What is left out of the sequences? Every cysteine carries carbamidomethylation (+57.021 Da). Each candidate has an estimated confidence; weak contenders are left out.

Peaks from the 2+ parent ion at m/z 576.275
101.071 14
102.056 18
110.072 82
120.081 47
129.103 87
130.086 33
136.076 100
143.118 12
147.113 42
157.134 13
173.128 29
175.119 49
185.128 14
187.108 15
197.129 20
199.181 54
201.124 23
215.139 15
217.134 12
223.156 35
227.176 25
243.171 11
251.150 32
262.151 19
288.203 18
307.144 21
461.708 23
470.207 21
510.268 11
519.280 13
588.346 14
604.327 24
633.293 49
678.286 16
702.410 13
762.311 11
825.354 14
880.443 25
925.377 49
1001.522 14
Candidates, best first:
#1 ILYYEYCK 99%
Species: Trypanosoma brucei | Stretches of unproven order: Y4-E5
Identified fragments: 136.076 (immonium Y); 129.103 (y1-H2O+); 199.181 (a2+); 925.377 (y6+); 147.113 (y1+); 130.086 (y1-NH3+); 227.176 (b2+); 470.207 (y3+); 307.144 (y2+); 102.056 (immonium E); 762.311 (y5+)

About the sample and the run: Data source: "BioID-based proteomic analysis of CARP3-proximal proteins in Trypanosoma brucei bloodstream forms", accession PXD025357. Organism(s): Trypanosoma brucei. Protein digestion was performed with trypsin. The experiment used Q Exactive as its mass spectrometer. The software merged each recognised isotope cluster into one peak at charge 1.